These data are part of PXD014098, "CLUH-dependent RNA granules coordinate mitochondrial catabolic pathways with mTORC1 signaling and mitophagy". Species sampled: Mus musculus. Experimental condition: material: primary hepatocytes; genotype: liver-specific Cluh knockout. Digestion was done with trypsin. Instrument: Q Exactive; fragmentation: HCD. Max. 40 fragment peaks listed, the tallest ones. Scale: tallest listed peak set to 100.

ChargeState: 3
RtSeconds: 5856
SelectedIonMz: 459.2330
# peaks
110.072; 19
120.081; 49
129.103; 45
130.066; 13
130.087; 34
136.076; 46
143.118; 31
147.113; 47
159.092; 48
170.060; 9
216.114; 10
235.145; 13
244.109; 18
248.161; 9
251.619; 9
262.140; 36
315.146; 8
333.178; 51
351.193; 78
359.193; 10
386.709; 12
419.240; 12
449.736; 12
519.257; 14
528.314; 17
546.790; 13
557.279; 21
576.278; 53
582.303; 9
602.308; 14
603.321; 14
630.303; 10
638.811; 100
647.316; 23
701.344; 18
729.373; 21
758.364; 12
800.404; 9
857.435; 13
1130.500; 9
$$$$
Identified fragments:
m/z 120.081: immonium F
m/z 129.103: y1-18
m/z 130.087: y1-17
m/z 136.076: immonium Y
m/z 147.113: y1
m/z 159.092: immonium W
m/z 216.114: int(GW-28)
m/z 235.145: a2
m/z 244.109: int(GW)
m/z 251.619: y4-17^2
m/z 262.140: y2
m/z 315.146: int(AGW)
m/z 333.178: y3
m/z 419.240: b3
m/z 519.257: y4
m/z 557.279: y9^2
m/z 576.278: y5
m/z 582.303: b4
m/z 630.303: y10-17^2
m/z 638.811: y10^2
m/z 647.316: y6
m/z 729.373: b5
m/z 800.404: b6
m/z 857.435: b7
Sequence: VYRYFAGWADK
Confidence: very strong, 99%
Calculated mass: 1374.6721 Da; Protein: Aldehyde dehydrogenase X, mitochondrial (Aldh1b1, Q9CZS1); Precursor neutral mass: 1374.677 Da; Order not shown by the fragments: none